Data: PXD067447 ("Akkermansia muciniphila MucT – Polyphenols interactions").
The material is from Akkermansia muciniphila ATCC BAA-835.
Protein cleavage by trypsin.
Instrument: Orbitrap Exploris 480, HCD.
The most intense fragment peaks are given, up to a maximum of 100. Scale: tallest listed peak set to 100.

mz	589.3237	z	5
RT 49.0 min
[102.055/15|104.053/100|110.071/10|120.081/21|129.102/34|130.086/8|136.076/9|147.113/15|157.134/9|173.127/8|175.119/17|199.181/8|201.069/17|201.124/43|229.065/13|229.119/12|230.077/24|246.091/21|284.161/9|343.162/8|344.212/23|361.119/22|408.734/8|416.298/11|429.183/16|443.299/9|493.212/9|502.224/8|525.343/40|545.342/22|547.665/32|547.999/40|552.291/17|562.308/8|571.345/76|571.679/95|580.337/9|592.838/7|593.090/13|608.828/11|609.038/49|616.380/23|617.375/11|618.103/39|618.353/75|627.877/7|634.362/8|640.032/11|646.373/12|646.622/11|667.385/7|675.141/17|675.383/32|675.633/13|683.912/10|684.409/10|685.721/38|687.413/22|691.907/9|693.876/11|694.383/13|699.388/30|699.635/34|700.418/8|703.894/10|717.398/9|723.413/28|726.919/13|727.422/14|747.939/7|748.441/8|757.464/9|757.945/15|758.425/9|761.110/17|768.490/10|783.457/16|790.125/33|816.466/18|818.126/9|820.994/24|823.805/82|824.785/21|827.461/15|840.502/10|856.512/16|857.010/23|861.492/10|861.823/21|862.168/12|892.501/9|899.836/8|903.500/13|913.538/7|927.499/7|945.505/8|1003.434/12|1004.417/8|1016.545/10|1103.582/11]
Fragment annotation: E immonium = 102.06, M immonium = 104.05, H immonium = 110.07, F immonium = 120.08, y1+ = 175.12, b2-NH3+ = 229.07, b2+ = 246.09, int. NDI = 343.16, y6++ = 344.21, b3+ = 361.12, y7++ = 408.73, y3+ = 416.30, y4+ = 545.34, y10++ = 552.29, y11++ = 608.83, y5+ = 616.38, y17+++ = 640.03, y18+++ = 685.72, y6+ = 687.41, y13++ = 693.88, y13++ iso1 = 694.38, y19+++ = 723.41, y14++ = 757.95, y20+++ = 761.11, y21+++ = 790.13, y7+ = 816.47, y22+++ = 823.81, y23+++ = 861.49, y23+++ iso1 = 861.82, y24+++ = 899.84, y8-H2O+ = 927.50, y8+ = 945.51, y9+ = 1016.55, y10+ = 1103.58
Peptide call: MNDITSILHQFKKGLLSAEEAAEKIR
ID confidence: 99%
Mods: none | Monoisotopic mass: 2941.5695 Da | Mass error: +4.3 ppm | Matched intensity: 37% | Protein match: NCAIR mutase (PurE)-related protein-like protein (Amuc_1594, B2ULM7) | Residues: 1-26 | Protein's organism: Akkermansia muciniphila | Residues the ladder does not order: M1-N2, Q10-K12, G14-L15, K24-I25